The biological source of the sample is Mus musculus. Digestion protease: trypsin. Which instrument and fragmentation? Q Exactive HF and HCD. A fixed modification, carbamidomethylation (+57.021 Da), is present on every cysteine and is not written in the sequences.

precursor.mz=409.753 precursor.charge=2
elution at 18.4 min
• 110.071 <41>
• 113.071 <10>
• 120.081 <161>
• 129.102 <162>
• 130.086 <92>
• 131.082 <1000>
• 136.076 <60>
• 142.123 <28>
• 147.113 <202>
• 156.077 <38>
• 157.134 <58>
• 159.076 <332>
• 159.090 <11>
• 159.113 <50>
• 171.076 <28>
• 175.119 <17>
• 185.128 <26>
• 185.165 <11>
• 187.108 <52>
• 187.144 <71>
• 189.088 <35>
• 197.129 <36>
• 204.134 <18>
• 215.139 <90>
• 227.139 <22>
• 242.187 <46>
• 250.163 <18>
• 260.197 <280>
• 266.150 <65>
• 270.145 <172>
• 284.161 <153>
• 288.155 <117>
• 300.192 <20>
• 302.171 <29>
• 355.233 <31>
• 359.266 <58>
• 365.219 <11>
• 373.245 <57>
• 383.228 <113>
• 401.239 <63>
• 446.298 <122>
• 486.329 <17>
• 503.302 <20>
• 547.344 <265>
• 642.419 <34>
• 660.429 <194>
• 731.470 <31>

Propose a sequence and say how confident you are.
SALTSVLK
Conf.: 99%
Also possible: none found

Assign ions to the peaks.
129.102: y1-H2O; 130.086: y1-NH3; 131.082: a2; 147.113: y1; 157.134: int(AL-CO); 159.076: b2; 159.113: int(SV-CO); 171.076: int(TS-H2O); 185.128: int(AL); 187.108: int(SV); 189.088: int(TS); 215.139: y4-NH3^2+; 242.187: y2-H2O; 260.197: y2; 270.145: int(TSV-H2O); 284.161: int(LTS-H2O); 288.155: int(TSV); 300.192: int(SVL); 302.171: int(LTS); 359.266: y3; 401.239: precursor-NH3^2+; 446.298: y4; 547.344: y5; 642.419: y6-H2O; 660.429: y6; 731.470: y7

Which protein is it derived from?
NACHT, LRR and PYD domains-containing protein 3 (Nlrp3, Q8R4B8), residues 899 to 906.